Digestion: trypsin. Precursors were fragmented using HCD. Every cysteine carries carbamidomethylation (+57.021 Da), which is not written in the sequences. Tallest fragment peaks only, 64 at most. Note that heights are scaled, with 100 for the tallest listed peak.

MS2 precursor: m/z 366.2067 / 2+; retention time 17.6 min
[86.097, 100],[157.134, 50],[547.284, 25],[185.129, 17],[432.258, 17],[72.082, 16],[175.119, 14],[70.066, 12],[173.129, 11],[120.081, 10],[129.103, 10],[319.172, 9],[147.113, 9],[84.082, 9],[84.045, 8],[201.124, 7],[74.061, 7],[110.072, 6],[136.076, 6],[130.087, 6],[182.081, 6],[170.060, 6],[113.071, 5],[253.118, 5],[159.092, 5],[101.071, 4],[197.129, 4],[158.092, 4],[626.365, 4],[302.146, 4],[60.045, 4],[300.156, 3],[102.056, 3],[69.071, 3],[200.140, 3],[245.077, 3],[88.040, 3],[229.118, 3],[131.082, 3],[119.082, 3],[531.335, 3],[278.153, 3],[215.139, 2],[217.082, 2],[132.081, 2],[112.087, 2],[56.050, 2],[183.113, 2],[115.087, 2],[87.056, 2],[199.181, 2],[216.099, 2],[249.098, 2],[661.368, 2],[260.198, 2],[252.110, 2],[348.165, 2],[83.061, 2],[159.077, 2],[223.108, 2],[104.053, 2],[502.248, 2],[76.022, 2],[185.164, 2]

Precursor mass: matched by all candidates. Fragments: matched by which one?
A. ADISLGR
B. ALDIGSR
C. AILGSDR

B.

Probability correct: 90%
Marked peaks: 60.05: imm. S; 86.10: imm. L/I; 88.04: imm. D; 112.09: imm. R-NH3; 157.13: a2; 158.09: y1-NH3; 175.12: y1; 185.13: b2; 201.12: int LD-CO; 229.12: int LD; 300.16: b3; 302.15: y3-NH3; 319.17: y3; 432.26: y4; 547.28: y5